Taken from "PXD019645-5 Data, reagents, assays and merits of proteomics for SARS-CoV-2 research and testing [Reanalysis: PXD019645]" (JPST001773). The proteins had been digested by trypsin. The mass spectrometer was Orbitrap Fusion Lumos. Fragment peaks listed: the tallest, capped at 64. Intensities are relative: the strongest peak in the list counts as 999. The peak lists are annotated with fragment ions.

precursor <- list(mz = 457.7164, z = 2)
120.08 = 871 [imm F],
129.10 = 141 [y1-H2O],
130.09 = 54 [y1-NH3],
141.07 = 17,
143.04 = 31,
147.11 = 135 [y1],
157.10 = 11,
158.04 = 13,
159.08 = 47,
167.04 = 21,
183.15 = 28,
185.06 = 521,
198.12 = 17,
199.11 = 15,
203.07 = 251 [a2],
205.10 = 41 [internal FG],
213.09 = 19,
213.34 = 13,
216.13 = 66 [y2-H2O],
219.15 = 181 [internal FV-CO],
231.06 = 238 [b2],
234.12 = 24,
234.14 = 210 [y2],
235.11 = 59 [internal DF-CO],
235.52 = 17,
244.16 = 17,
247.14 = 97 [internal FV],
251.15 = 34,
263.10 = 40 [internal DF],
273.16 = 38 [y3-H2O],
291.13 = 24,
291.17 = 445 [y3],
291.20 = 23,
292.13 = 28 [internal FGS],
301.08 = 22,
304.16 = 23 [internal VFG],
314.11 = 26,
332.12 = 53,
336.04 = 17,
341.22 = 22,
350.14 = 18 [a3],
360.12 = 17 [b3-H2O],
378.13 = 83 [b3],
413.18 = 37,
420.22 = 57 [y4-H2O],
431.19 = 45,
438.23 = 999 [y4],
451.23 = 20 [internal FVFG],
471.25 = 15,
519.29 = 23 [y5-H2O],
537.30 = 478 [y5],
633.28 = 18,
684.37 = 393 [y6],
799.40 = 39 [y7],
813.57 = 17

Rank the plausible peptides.
DDFVFGSK
Confidence: 0.99
Next best: none in contention

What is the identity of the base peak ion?
m/z 438.23 is assigned as y4, that is, the last 4 residues (FGSK), charge 1+.

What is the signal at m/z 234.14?
The peak at m/z 234.14 is y2: the last 2 residues (SK), charge 1+.

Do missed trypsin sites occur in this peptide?
No missed sites.